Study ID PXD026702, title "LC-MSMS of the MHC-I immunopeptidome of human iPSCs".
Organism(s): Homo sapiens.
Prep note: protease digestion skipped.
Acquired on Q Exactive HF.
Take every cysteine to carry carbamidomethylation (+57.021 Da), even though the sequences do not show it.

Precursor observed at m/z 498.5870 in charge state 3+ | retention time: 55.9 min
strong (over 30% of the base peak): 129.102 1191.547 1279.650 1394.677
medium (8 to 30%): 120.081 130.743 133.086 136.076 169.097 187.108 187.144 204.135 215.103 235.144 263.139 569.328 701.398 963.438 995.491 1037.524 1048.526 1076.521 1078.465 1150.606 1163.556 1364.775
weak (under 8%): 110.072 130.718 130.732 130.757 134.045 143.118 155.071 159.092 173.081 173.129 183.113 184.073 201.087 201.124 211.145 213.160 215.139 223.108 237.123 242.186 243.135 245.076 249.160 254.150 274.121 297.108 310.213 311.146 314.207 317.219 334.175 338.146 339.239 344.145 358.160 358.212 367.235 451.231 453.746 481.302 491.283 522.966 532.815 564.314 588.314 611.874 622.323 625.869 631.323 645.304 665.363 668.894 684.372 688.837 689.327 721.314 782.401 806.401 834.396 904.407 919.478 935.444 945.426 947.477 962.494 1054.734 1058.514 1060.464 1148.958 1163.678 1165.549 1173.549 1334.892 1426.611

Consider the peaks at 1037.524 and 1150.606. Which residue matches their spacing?
For a gap of 113.082, the match is leucine or isoleucine (L/I), with residue mass 113.084.

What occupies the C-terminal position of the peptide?
Glycine [G].

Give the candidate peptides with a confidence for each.
VDEIMRAGMSSLKG
Estimated confidence: near certain, 99%
Could also be: none found

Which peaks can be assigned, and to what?
a2 = 187.108 | y2 = 204.135 | b2 = 215.103 | y3 = 317.219 | b3 = 344.145 | internal DEI = 358.160 | y9^2 = 453.746 | y5 = 491.283 | y6 = 622.323 | y12-H2O^2 = 631.323 | y13-H2O^2 = 688.837 | y13-NH3^2 = 689.327 | y10 = 1037.524 | y11 = 1150.606 | y12 = 1279.650 | y13 = 1394.677

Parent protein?
T-complex protein 1 subunit zeta (CCT6A, P40227), residues 518 to 531.